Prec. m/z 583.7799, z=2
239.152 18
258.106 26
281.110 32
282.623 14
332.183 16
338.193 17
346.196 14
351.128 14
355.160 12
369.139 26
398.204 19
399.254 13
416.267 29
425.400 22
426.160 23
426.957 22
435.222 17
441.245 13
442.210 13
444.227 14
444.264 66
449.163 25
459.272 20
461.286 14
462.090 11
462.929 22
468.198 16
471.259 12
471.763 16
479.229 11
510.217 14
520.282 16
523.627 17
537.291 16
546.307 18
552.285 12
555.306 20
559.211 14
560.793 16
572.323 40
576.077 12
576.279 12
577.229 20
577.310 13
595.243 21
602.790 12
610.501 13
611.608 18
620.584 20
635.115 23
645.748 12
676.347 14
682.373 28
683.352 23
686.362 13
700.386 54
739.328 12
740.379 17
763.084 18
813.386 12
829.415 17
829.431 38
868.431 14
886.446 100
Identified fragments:
m/z 281.11: y2 +FD
m/z 595.24: y5 +QEG
m/z 444.26: b4
m/z 572.32: b5 +Q
m/z 700.39: b6 +Q
m/z 829.43: b7 +E
m/z 886.45: b8 +G
m/z 449.16: y4-H2O
m/z 577.23: y5-H2O
m/z 555.31: b5-NH3
m/z 682.37: b6-H2O
m/z 683.35: b6-NH3
m/z 868.43: b8-H2O
m/z 416.27: a4
m/z 441.25: internal ALQQ
m/z 444.23: internal MALQ
Sequence: KMALQQEGFD
Match confidence: 99%
Alternative assignments: -
Modified residues: none
Molecular formula: C50H79N13O17S
Precursor error: +1.3 ppm
Share of listed intensity explained: 41%
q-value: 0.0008
Precursor neutral mass: 1165.545 Da

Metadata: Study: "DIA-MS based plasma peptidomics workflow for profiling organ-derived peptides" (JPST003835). Biological source: Mus musculus. Recorded for this sample: material: pancreas; extract: endogenous peptide extract. Digestion: none; peptides measured without protease treatment. Tandem mass spectra were obtained on timsTOF HT.